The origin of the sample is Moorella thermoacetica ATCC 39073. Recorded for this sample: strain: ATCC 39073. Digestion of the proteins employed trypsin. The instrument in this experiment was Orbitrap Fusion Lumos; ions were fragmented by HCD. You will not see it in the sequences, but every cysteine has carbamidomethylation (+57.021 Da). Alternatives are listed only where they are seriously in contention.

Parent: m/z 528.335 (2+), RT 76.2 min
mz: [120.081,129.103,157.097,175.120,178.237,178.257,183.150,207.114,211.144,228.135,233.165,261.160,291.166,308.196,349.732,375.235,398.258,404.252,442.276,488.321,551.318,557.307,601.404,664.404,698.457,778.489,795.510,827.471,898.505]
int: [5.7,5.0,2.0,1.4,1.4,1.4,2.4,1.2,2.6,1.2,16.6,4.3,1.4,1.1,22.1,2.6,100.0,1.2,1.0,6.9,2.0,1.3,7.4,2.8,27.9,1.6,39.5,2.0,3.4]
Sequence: FLPPLIVTR, 99%
Modified residues: none | Calculated mass: 1054.6539 Da | Cleavages seen: 6 of 8 | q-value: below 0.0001 | Precursor neutral mass: 1054.655 Da | Order not shown by the fragments: F1-L2, V7-T8
Labelled peaks:
immonium F: 120.081
y1: 175.120
int LP-CO: 183.150
int LP: 211.144
a2: 233.165
b2: 261.160
int LPP: 308.196
y6^2: 349.732
y3: 375.235
y7^2: 398.258
y4: 488.321
y5: 601.404
y6: 698.457
y7-NH3: 778.489
y7: 795.510
Likely co-fragmented peptide: GVAYLFLGSK (2+, m/z 527.80): b2 157.097, b3 228.135, y3 291.166, y4 404.252, y5 551.318, y6 664.404, y7 827.471, y8 898.505